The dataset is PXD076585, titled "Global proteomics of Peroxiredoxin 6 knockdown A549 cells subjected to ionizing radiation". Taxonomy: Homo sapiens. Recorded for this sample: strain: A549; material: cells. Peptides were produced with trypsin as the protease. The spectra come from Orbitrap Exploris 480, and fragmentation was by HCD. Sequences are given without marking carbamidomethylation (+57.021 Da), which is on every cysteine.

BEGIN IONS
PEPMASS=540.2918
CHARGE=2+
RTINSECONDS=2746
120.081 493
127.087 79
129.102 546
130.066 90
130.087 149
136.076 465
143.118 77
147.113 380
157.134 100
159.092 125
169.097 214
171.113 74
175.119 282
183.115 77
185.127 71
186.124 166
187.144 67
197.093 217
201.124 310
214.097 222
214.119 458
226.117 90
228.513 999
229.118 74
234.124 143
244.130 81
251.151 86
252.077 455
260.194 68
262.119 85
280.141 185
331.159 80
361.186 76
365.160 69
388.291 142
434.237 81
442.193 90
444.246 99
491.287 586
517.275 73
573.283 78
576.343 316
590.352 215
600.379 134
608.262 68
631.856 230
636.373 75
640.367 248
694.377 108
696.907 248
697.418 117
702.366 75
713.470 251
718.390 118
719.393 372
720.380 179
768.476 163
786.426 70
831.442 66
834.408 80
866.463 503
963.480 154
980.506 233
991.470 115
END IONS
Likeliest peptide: VNFESDKLK [near certain]
Modified residues: none | Elemental formula: C48H78N12O16 | Calculated mass: 1078.5659 Da | Precursor error: +2.9 ppm | Explained intensity: 36% | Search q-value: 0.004 | Taxon: Homo sapiens | Measured neutral mass: 1078.569 Da | Residues whose order the peaks leave open: S5-D6
Peak identities: 147.11 (y1+ +K); 260.19 (y2+ +L); 388.29 (y3+ +K); 590.35 (y5+ +SD); 719.39 (y6+ +E); 866.46 (y7+ +F); 980.51 (y8+ +N); 214.12 (b2+ +VN); 361.19 (b3+ +F); 129.10 (y1-H2O+); 130.09 (y1-NH3+); 702.37 (y6-NH3+); 963.48 (y8-NH3+); 197.09 (b2-NH3+); 186.12 (a2+); 331.16 (internal SDK); 444.25 (internal SDKL); 120.08 (imm. F)